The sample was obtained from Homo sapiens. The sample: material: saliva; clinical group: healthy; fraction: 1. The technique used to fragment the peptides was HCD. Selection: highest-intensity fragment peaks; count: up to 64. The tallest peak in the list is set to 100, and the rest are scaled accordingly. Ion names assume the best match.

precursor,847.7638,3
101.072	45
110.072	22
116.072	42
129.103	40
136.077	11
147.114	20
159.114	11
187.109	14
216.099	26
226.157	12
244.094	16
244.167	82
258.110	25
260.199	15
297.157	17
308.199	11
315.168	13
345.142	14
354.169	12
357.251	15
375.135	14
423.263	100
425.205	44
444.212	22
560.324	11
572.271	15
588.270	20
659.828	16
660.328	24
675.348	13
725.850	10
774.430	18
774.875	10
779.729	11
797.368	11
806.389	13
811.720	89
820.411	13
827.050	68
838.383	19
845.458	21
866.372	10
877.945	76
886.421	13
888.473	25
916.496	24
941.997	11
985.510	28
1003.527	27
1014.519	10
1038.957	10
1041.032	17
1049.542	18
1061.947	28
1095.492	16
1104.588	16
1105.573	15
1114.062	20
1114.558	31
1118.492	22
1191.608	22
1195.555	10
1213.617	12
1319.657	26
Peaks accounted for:
mz,ion
116.072,y1 +P
423.263,y4 +PPL
560.324,y5 +H
675.348,y6 +D
845.458,y8 +AV
916.496,y9 +A
1003.527,y10 +S
1191.608,y12 +ST
1319.657,y14 +GA
877.945,y19++
941.997,y20++ +K
985.510,y21++ +S
1049.542,y22++ +Q
1114.062,y23++ +E
187.109,b2 +VS
315.168,b3 +Q
444.212,b4 +E
572.271,b5 +Q
1213.617,b25++
308.199,y3-H2O
820.411,y18-H2O++
1041.032,y22-NH3++
297.157,b3-H2O
159.114,a2
216.099,int(SQ)
226.157,int(KP)
258.110,int(QE)
345.142,int(SQE)
101.072,immonium Q
110.072,immonium H
1114.558,y23++ isotope
Peptide candidates:
#1 VSQEQSKPPGPSGASTSAAVDHPPLP (very strong, 99%)
Calculated monoisotopic mass: 2540.2507 Da; Precursor error: +7.4 ppm; Protein match: Myeloid cell nuclear differentiation antigen (MNDA, P41218); Neutral mass: 2540.270 Da; Residues the ladder does not order: V1-S2, P8-S12, G13-A14, S15-T16, A19-V20, P23-L25